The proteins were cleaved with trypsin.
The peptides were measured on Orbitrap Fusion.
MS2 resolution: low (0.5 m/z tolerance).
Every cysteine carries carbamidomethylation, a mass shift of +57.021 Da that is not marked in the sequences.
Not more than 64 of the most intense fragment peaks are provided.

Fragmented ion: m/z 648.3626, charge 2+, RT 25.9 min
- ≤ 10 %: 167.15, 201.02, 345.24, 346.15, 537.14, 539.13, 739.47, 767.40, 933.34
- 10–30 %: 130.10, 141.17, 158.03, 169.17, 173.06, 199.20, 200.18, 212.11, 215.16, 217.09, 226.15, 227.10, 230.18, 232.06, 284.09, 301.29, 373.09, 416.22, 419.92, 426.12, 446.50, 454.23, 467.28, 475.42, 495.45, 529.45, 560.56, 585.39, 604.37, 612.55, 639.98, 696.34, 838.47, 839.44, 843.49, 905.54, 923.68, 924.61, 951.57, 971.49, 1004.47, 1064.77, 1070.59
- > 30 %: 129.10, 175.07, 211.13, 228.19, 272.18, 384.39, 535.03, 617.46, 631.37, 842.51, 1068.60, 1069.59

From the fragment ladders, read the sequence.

Precursor: m/z 648.3626; charge: 2+; neutral mass: 1294.711 Da.

Starting from water plus a proton (19.018), the y series reads from the C-terminus:
y1 175.07: +156.05 = R
y2 232.06: +56.99 = G
y3 345.24: +113.18 = L/I
y5 529.45: +184.21 = possibly A + L/I, or P + S (order not shown)
y(n) 842.51: +313.06 = a gap, left open
y(n) 971.49: +128.98 = E
y(n) 1068.60: +97.11 = P
Between the last y ion and the whole peptide (MH+): 227.12 = possibly A + R, or K/Q + V, or L/I + N (order not shown)

b series read N-terminus first; origin at a proton (1.007):
b2 228.19: +227.18 = possibly A + R, or K/Q + V, or L/I + N (order not shown)
b4 454.23: +226.04 = possibly E + P, or L/I + L/I (order not shown)
b(n) 696.34: +242.11 = possibly E + L/I, or K/Q + N (order not shown)
b(n) 767.40: +71.06 = A
b(n) 838.47: +71.07 = A
b(n) 951.57: +113.10 = L/I
Going from the last b ion to the whole peptide (MH+ minus water): 326.14 = a gap consistent with Y + Y

From these steps alone: <227.18>PE<242.11>AALLGR. L = Leu or Ile.

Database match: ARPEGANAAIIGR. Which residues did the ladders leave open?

AR accounts for the 227.18 gap (calc. 227.138).
GAN accounts for the 242.11 gap (calc. 242.102).
Its calculated mass is 1294.711 Da, and the precursor gives 1294.711.

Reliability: confident, 99%
Annotation:
m/z 175.07: y1
m/z 211.13: b2-17
m/z 215.16: y2-17
m/z 228.19: b2
m/z 232.06: y2
m/z 345.24: y3
m/z 384.39: b8^2
m/z 454.23: b4
m/z 529.45: y5
m/z 535.03: y11^2
m/z 696.34: b7
m/z 767.40: b8
m/z 838.47: b9
m/z 839.44: b9 M+1
m/z 842.51: y9
m/z 843.49: y9 M+1
m/z 951.57: b10
m/z 971.49: y10
m/z 1068.60: y11
m/z 1069.59: y11 M+1